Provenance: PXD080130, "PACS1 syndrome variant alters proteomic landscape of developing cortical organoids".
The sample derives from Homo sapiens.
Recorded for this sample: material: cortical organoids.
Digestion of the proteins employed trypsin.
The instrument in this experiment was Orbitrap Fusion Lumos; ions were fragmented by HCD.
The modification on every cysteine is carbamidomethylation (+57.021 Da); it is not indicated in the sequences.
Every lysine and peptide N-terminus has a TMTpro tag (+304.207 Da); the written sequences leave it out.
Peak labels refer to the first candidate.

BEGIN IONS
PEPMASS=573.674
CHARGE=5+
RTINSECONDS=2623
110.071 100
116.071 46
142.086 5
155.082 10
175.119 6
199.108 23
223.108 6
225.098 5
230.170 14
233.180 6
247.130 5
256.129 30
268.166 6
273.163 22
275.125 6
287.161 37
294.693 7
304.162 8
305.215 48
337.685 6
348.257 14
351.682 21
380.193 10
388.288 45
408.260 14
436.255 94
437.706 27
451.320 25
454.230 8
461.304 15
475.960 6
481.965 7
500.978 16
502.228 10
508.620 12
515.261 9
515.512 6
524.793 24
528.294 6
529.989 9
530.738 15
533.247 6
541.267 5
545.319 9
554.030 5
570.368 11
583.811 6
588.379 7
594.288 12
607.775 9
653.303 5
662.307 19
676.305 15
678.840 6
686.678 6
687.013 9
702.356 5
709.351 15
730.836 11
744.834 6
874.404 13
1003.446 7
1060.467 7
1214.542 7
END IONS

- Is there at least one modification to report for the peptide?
  Yes, the peptide carries phosphorylation on T20.

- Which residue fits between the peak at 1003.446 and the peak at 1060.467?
  Subtraction gives 57.021, which matches the residue mass of glycine (G) (57.021).

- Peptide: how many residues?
  The peptide has 21 residues.

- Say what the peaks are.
  y(1) 116.071, b(1) 436.255, b(2)++ 287.161, b(3) 702.356, b(3)++ 351.682, b(4)++ 380.193, b(5) 874.404, b(5)++ 437.706, b(6) 1003.446, b(6)++ 502.228, b(7) 1060.467, b(7)++ 530.738, b(9) 1214.542, b(9)++ 607.775, b(10)++ 676.305, b(11)++ 744.834, b(13)+++ 686.678, y(2)-H3PO4 199.108, y(3)-H3PO4 256.129, y(8)-H3PO4 709.351, a(1) 408.260, a(2) 545.319, int. GP 155.082, int. HH-CO 247.130, int. PGL 268.166, int. HH 275.125, int. PGLGE 454.230, int. HK 570.368, immonium H 110.071, whole tag 305.215, b(13)+++ 13C 687.013

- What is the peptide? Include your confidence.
  MHEGDEGPGHHHKPGLGEGT[Phospho]P
P(correct): 99%

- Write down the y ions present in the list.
  y1.

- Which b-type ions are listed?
  b1, b2, b3, b4, b5, b6, b7, b9, b10, b11 and b13.

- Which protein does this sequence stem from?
  Protein S100-A9 (S100A9, P06702), residues 94 to 114.